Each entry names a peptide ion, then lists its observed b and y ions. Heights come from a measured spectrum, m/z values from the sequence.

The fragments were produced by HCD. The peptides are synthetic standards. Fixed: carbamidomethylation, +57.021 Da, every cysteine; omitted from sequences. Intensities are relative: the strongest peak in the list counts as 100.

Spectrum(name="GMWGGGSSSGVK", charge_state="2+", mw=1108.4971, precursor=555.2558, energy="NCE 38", mz_array=[147.113, 189.069, 246.181, 303.203, 375.149, 390.235, 432.170, 477.267, 564.299, 621.320, 678.342, 735.363, 921.442], intensity_array=[24, 5, 5, 17, 3, 17, 3, 13, 6, 15, 31, 100, 14], ann=["y1+", "b2+", "y2+", "y3+", "b3+", "y4+", "b4+", "y5+", "y6+", "y7+", "y8+", "y9+", "y10+"])

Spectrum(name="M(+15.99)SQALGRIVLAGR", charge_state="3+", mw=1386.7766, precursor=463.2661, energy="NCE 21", mz_array=[208.634, 235.075, 303.178, 363.133, 380.692, 416.262, 421.272, 434.170, 437.234, 477.814, 486.768, 513.333, 515.330, 577.362, 620.878], intensity_array=[4, 20, 10, 15, 3, 37, 41, 3, 13, 48, 8, 82, 14, 100, 56], ann=["y4++", "b2+", "y3+", "b3+", "b7++", "y4+", "y8++", "b4+", "b8++", "y9++", "b9++", "y10++", "y5+", "y11++", "y12++"])

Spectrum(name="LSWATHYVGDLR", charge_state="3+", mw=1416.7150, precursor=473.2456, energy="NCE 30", mz_array=[175.119, 201.123, 288.203, 430.225, 460.251, 480.749, 516.267, 559.320, 609.307, 652.823, 722.383, 859.442, 960.490, 1031.527], intensity_array=[6, 15, 100, 22, 13, 18, 24, 22, 28, 40, 36, 16, 15, 10], ann=["y1+", "b2+", "y2+", "y7++", "y4+", "y8++", "y9++", "y5+", "y10++", "y11++", "y6+", "y7+", "y8+", "y9+"])

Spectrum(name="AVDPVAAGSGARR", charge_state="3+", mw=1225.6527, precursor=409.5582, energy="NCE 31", mz_array=[171.113, 175.119, 286.140, 337.688, 373.207, 383.193, 422.741, 471.267, 526.778, 528.781, 546.311, 553.298, 578.315, 603.332, 674.369, 745.406, 844.475], intensity_array=[18, 26, 5, 4, 23, 4, 15, 100, 2, 32, 2, 1, 4, 4, 6, 6, 1], ann=["b2+", "y1+", "b3+", "y7++", "y8++", "b4+", "y9++", "y10++", "b12++", "y11++", "y5+", "b6+", "y12++", "y6+", "y7+", "y8+", "y9+"])